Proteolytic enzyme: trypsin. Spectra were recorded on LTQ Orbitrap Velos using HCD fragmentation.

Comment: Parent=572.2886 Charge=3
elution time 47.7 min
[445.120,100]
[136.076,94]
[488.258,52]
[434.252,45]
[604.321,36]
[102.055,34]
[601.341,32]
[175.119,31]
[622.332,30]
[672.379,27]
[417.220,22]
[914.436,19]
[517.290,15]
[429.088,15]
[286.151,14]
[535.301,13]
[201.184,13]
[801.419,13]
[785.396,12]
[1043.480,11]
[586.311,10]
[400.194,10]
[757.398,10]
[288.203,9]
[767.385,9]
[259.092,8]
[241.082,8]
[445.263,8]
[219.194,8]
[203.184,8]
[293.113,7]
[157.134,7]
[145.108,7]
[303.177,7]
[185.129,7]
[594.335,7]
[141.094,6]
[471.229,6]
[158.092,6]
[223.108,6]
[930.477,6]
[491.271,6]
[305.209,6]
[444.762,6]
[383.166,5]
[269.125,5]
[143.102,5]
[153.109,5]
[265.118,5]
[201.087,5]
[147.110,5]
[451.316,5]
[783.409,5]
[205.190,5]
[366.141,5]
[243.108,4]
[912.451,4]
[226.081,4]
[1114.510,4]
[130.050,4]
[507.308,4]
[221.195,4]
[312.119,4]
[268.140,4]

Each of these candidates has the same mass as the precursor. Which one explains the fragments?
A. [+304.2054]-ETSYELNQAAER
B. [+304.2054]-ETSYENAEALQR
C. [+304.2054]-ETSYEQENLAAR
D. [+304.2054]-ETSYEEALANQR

Candidate D: [+304.2054]-ETSYEEALANQR. Counting the matched b and y ions gives 8 for A, 9 for B, 8 for C and 15 for D.

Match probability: 99%
Ions assigned: Imm-E (102.055), Imm-Y (136.076), AL-CO internal (157.134), y1-NH3 (158.092), y1 (175.119), AL internal (185.129), EA internal (201.087), EE-H2O internal (241.082), NQ internal (243.108), EE internal (259.092), YE-CO internal (265.118), y2-NH3 (286.151), YE internal (293.113), y2 (303.177), whole tag (305.209), y3-NH3 (400.194), y3 (417.220), b1 (434.252), y4-NH3 (471.229), y4 (488.258), a2 (507.308), b2-H2O (517.290), b2 (535.301), a3 (594.335), y5 (601.341), b3-H2O (604.321), b3 (622.332), y6 (672.379), a4 (757.398), b4-H2O (767.385), y7-H2O (783.409), b4 (785.396), y7 (801.419), y8-H2O (912.451), b5 (914.436), y8 (930.477), b6 (1043.480), b7 (1114.510)